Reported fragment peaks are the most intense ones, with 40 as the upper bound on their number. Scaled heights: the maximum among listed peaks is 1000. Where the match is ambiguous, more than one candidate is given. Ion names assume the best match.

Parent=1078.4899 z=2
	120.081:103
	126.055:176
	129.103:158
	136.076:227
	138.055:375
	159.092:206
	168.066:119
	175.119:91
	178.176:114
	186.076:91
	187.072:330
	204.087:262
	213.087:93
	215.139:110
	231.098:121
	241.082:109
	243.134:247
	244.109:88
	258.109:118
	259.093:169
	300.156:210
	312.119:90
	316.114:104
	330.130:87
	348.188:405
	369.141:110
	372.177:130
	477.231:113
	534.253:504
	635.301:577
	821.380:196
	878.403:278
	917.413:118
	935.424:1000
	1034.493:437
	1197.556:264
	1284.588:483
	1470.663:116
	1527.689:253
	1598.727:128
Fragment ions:
- 129.103: y1-H2O
- 136.076: imm. Y
- 159.092: imm. W
- 187.072: b2
- 215.139: internal Q[Deamidated]I-CO
- 231.098: internal EE-CO
- 241.082: internal EE-H2O
- 243.134: internal Q[Deamidated]I
- 244.109: internal GW
- 258.109: internal EAG
- 259.093: internal EE
- 300.156: b3
- 312.119: internal EEA-H2O
- 330.130: internal EEA
- 348.188: y4
- 372.177: internal Q[Deamidated]IE
- 477.231: y5
- 534.253: y6
- 635.301: y7
- 821.380: y8
- 878.403: y9
- 917.413: y10-H2O
- 935.424: y10
- 1034.493: y11
- 1197.556: y12
- 1284.588: y13
- 1470.663: y14
- 1527.689: y15
- 1598.727: y16
Best hit: GQ[Deamidated]IEEAGWSYVGGWTGQ[Deamidated]GGSK
P(correct): 0.98
Calculated monoisotopic mass: 2154.9494 Da | Precursor error: +7.3 ppm | Matched intensity: 82% | Bond coverage: 15 of 20 | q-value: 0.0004 | Residues whose order the peaks leave open: G1-Q2, G18-K21

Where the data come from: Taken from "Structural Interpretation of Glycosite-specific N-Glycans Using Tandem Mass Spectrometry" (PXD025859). Experimental condition: organism: Mus musculus; material: brain; treatment: sialidase. Protease: trypsin. MS2 spectra: HCD, acquired on Orbitrap Fusion Lumos.